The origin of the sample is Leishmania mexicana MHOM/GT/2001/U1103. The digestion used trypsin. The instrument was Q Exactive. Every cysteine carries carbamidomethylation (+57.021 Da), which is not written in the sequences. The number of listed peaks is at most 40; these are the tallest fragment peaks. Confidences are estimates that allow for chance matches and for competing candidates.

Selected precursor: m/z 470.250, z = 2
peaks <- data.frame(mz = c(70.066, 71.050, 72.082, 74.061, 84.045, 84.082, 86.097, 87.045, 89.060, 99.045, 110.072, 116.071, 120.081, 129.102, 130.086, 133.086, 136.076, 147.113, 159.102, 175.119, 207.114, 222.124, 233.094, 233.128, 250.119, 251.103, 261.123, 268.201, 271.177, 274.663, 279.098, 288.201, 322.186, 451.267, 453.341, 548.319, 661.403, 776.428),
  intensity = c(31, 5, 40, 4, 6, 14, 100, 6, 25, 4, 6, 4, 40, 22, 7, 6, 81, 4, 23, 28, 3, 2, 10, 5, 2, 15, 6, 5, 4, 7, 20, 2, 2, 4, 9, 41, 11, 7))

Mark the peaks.
175.119 y1 | 288.201 y2 | 451.267 y3 | 548.319 y4 | 274.663 y4++ | 661.403 y5 | 776.428 y6 | 279.098 b2 | 271.177 y2-NH3 | 251.103 a2 | 233.128 PY-CO internal | 261.123 PY internal | 70.066 imm P | 86.097 imm L/I | 136.076 imm Y

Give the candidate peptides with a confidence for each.
* YDLPYIR [near certain, 99%]

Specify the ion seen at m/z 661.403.
The ion y5 accounts for m/z 661.403: the last 5 residues (LPYIR), charge 1+.

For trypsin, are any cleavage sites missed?
None were missed.